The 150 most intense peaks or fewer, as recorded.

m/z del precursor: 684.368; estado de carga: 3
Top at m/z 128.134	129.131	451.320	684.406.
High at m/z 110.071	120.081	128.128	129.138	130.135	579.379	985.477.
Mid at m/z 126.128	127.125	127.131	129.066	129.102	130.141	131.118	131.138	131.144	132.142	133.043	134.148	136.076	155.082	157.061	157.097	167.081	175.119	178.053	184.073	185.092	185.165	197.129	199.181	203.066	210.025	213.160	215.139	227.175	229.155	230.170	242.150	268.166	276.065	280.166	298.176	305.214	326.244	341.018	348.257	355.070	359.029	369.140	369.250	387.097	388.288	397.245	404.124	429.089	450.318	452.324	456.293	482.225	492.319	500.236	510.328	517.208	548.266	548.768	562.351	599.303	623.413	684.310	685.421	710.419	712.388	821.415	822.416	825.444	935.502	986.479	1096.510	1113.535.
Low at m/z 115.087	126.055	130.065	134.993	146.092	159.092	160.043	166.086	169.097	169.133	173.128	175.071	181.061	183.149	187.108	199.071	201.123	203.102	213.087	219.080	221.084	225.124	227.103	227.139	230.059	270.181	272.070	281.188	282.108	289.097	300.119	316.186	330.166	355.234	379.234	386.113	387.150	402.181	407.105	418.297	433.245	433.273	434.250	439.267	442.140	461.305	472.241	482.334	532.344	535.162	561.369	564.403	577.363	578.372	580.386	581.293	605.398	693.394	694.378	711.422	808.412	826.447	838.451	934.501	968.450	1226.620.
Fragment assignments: reporter ion 129.13, y1 451.32, reporter ion 128.13, y2 579.38, reporter ion 130.14, reporter ion 129.14, y5 985.48, reporter ion 128.13, reporter ion 134.15, y3 710.42, reporter ion 131.14, y4 825.44, y2-NH3 562.35, reporter ion 127.13, reporter ion 127.13, int PSI 298.18, int PSI-H2O 280.17, reporter ion 126.13, reporter ion 130.14, int PSIV 397.25, tag ion 305.21, b5-H2O 482.23, b6 599.30, imm(C(cam)) 133.04, b4-H2O 369.14, int PSIVL 510.33, int PSIVLL 623.41, int IVL 326.24, y6-H2O^2+ 548.27, b7 712.39, b5 500.24, y1 isotope 452.32, reporter ion 132.14, reporter ion 131.14, y6 1113.54, int QC[Carbamidomethyl]D 404.12, y5 isotope 986.48, int LQC[Carbamidomethyl]D 517.21, y6-H2O^2+ isotope 548.77, y6-NH3 1096.51, b2 203.07, y2-H2O 561.37, b6-H2O 581.29, y2 isotope 580.39, b7-H2O 694.38, int C[Carbamidomethyl]DM 407.11, a5 472.24, y4 isotope 826.45, y3 isotope 711.42, b3 300.12, int LLQ 355.23, b4 387.15, int QC[Carbamidomethyl]DM 535.16, y5-NH3 968.45, y7 1226.62, int LQC[Carbamidomethyl] 402.18, b3-H2O 282.11, y4-NH3 808.41, y3-NH3 693.39, a2 175.07
Matches:
* SDPSIVLLLQC[Carbamidomethyl]DMQK[TMTpro]: 99%
PTMs: carbamidomethylation on C11 and a TMTpro tag on K15
Calculated monoisotopic mass: 2050.0763 Da
Intensity explained: 57%
Organism: Mus musculus
Stretches of unproven order: S1-D2

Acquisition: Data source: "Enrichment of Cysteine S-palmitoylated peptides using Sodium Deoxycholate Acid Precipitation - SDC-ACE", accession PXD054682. The study's record names Acyrthosiphon pisum and Mus musculus. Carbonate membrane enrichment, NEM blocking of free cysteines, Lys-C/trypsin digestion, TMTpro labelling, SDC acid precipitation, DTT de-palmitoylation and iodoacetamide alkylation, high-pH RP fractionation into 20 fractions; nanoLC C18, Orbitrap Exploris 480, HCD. Recorded for this sample: material: tissue membrane protein fraction (pooled TMT mix of six tissues); tmt channels: kidney, heart, brain, liver, brown adipose tissue, white adipose tissue (2 replicates each), tissue mixture; extract: SDC-ACE enriched de-palmitoylated peptides; method: TMTpro labelling, high pH RP fractionation, Orbitrap Exploris 480, HCD; fraction: high pH fraction 05. Digestion of the proteins employed trypsin. How were the ions fragmented? By HCD.